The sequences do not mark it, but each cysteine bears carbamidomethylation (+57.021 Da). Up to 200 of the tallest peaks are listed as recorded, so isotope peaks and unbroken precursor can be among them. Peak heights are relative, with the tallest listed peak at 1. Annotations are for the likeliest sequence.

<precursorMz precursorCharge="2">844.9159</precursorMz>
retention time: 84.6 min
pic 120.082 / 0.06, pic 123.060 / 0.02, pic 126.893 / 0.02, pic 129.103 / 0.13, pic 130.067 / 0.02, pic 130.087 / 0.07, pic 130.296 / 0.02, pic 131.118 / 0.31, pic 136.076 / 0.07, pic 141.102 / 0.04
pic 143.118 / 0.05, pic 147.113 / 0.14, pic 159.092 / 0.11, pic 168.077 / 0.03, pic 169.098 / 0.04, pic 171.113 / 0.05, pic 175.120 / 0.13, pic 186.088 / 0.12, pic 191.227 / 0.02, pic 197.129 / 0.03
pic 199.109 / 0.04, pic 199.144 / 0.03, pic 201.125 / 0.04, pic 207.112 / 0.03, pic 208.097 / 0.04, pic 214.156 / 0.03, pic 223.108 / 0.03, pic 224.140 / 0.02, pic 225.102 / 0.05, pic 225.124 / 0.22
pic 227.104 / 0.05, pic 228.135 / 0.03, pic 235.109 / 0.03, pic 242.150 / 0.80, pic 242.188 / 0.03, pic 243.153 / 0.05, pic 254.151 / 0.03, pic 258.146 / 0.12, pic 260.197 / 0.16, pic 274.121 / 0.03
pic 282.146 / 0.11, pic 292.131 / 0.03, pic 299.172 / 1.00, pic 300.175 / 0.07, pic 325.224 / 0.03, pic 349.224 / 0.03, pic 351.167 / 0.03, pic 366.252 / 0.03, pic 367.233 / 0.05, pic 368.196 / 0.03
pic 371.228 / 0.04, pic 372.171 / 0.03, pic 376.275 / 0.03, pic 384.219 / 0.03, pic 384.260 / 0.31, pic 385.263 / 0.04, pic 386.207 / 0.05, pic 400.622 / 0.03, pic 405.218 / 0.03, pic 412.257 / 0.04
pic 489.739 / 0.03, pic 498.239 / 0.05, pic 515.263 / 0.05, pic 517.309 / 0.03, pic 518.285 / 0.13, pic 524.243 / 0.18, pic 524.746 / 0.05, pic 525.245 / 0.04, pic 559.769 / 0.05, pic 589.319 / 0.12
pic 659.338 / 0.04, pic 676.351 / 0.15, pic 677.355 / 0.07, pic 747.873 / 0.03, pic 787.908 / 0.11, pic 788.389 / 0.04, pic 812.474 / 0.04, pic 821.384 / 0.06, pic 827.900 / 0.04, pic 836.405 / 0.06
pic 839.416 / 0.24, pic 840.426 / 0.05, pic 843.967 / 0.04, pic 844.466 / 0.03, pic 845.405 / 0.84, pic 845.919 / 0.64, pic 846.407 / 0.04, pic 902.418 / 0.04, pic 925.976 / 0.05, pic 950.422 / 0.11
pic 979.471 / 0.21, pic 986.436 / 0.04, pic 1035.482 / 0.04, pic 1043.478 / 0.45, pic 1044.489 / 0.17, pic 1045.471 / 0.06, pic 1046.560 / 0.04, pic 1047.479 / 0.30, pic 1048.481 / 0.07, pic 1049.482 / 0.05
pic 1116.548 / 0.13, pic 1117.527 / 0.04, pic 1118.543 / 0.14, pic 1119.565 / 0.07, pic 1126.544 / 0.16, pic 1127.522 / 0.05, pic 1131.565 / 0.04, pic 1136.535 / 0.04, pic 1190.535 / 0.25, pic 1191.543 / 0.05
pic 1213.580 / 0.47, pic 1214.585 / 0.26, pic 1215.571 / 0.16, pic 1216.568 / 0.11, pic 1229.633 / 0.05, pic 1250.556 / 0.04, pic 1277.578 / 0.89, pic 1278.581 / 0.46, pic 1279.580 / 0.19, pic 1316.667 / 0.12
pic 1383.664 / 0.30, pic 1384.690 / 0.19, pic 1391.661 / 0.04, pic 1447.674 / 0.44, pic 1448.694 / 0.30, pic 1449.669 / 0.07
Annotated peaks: 147.113: y1 +K, 260.197: y2 +L, 518.285: y4 +EE, 589.319: y5 +A, 676.351: y6 +S, 839.416: y7 +Y, 1043.478: y9 +GM[Oxidation], 1190.535: y10 +F, 1277.578: y11 +S, 1447.674: y13 +GI, 242.150: b2 +LQ, 299.172: b3 +G, 412.257: b4 +I, 129.103: y1-18, 130.087: y1-17, 242.188: y2-18, 371.228: y3-18, 979.471: y9-64, 1126.544: y10-64, 1213.580: y11-64, 224.140: b2-18, 225.124: b2-17, 282.146: b3-17, 214.156: a2, 384.260: a4, 836.405: p-17^2, 143.118: internal-GI-28, 171.113: internal-GI, 186.088: internal-QG, 201.125: internal-IS, 207.112: internal-SF-28, 235.109: internal-SF, 258.146: internal-GIS, 274.121: internal-SFG-18, 292.131: internal-SFG, 386.207: internal-QGIS, 120.082: imm F, 136.076: imm Y, 243.153: b2 M+1, 300.175: b3 M+1, 385.263: a4 M+1, 677.355: y6 M+1, 840.426: y7 M+1, 1044.489: y9 M+1, 1191.543: y10 M+1, 1214.585: y11-64 M+1, 1278.581: y11 M+1, 1279.580: y11 M+2
Possible peptides:
1. LQGISFGM[Oxidation]YSAEELK - 0.99
Elemental formula: C75H117N17O25S
Backbone bonds with an ion: 11 of 14
Species: Homo sapiens
Precursor neutral mass: 1687.817 Da
Order not fixed by the main ion series: L1-Q2, G7-M8

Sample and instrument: The sample was taken from Homo sapiens. Recorded for this sample: treatment: SP1 motif DNA; method: label-free; digestion: trypsin and LysC. Enzymatic digestion was performed using trypsin. Ions fragmented via HCD.